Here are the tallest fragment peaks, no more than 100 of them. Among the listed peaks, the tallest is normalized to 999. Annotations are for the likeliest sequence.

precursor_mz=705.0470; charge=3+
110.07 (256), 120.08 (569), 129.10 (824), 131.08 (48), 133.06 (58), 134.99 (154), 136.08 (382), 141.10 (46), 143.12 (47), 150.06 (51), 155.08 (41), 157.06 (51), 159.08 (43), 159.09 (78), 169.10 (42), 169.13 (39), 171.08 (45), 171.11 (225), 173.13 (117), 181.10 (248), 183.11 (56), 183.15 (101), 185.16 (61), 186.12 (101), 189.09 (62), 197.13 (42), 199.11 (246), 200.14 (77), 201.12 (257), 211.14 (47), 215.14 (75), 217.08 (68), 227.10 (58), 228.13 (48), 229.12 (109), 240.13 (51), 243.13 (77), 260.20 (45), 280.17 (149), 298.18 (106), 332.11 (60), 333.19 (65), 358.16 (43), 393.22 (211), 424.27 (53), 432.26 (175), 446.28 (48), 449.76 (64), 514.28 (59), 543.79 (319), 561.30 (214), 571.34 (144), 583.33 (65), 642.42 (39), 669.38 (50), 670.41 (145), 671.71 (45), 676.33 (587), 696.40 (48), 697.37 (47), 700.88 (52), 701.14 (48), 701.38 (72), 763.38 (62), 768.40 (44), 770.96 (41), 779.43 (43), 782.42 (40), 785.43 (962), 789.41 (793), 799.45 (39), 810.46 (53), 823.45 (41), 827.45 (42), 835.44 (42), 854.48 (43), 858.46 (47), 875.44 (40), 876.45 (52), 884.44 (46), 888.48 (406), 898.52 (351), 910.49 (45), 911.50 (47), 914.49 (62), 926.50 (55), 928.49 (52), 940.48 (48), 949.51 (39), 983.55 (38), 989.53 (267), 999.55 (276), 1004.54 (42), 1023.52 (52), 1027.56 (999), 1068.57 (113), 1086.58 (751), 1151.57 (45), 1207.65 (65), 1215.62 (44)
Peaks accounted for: 333.19 (y3), 432.26 (y4), 561.30 (y5), 676.33 (y6), 789.41 (y7), 888.48 (y8), 989.53 (y9), 1086.58 (y10), 543.79 (y10^2), 1215.62 (y11), 424.27 (b4), 571.34 (b5), 670.41 (b6), 785.43 (b7), 393.22 (b7^2), 898.52 (b8), 449.76 (b8^2), 1027.56 (b9), 514.28 (b9^2), 159.08 (y2-H2O), 1068.57 (y10-H2O), 763.38 (y14-NH3^2), 768.40 (b7-NH3), 1207.65 (b11-H2O), 143.12 (int. AV-CO), 171.11 (int. AV), 173.13 (int. TV-CO), 181.10 (int. PT-H2O), 183.11 (int. TV-H2O), 199.11 (int. PT), 201.12 (int. TV), 215.14 (int. LE-CO), 227.10 (int. EP), 229.12 (int. DL), 243.13 (int. LE), 280.17 (int. PTV-H2O), 298.18 (int. PTV), 358.16 (int. DLE), 120.08 (imm. F)
Interpretation: PRAVFVDLEPTVIDEVRTG [99%]
Mods: none; Theoretical neutral mass: 2112.1215 Da; Error: -1.1 ppm; Backbone bonds with an ion: 13 of 18; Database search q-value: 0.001

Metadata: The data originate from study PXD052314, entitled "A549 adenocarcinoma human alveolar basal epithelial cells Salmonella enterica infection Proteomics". Species listed for the study: Escherichia coli and Homo sapiens. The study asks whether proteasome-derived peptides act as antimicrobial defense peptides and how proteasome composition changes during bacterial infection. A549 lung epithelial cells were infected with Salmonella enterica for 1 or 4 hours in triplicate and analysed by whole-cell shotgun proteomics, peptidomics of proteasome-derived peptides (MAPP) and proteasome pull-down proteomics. A549 cells infected with Salmonella enterica; MAPP proteasome-peptide isolation, proteasome pull-down and whole-cell extract; trypsin digestion for shotgun; label-free LC-MS/MS on Orbitrap Exploris 480. Sample details: strain: A549; material: cells. No protease step here; the peptides were measured undigested. Fragmentation by HCD; spectra measured on Orbitrap Exploris 480.